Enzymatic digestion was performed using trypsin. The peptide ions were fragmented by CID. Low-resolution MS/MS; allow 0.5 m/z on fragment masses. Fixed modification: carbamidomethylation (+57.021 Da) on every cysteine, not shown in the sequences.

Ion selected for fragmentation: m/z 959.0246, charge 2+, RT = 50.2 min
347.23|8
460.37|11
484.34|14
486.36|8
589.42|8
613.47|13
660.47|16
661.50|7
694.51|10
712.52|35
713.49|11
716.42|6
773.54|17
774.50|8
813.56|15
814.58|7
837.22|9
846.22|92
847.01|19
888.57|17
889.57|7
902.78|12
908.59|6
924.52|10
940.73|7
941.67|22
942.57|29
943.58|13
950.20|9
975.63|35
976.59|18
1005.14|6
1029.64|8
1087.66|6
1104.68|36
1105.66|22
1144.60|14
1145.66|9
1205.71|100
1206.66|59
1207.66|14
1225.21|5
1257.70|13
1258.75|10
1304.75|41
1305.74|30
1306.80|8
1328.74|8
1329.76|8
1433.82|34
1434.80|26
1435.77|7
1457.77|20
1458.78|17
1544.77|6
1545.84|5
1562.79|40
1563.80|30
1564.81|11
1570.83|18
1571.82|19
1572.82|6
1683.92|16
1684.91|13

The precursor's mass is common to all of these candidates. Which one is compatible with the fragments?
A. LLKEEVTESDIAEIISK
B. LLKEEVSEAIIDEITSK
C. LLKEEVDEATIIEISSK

A

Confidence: 0.99
Fragment assignments: 347.23 = y3, 460.37 = y4, 589.42 = y5, 660.47 = y6, 773.54 = y7, 888.57 = y8, 975.63 = y9, 1104.68 = y10, 1205.71 = y11, 1304.75 = y12, 1433.82 = y13, 1562.79 = y14, 846.22 = y15^2+, 902.78 = y16^2+, 484.34 = b4, 613.47 = b5, 712.52 = b6, 813.56 = b7, 942.57 = b8, 1029.64 = b9, 1144.60 = b10, 1257.70 = b11, 1328.74 = b12, 1457.77 = b13, 1570.83 = b14, 1683.92 = b15, 1087.66 = y10-17, 1544.77 = y14-18, 837.22 = y15-18^2+, 694.51 = b6-18, 924.52 = b8-18, 950.20 = prec-18^2+, 661.50 = y6 isotope, 713.49 = b6 isotope, 774.50 = y7 isotope, 814.58 = b7 isotope, 889.57 = y8 isotope, 943.58 = b8 isotope, 976.59 = y9 isotope, 1105.66 = y10 isotope, 1145.66 = b10 isotope, 1206.66 = y11 isotope, 1258.75 = b11 isotope, 1305.74 = y12 isotope, 1329.76 = b12 isotope, 1434.80 = y13 isotope, 1458.78 = b13 isotope, 1563.80 = y14 isotope, 1571.82 = b14 isotope, 1684.91 = b15 isotope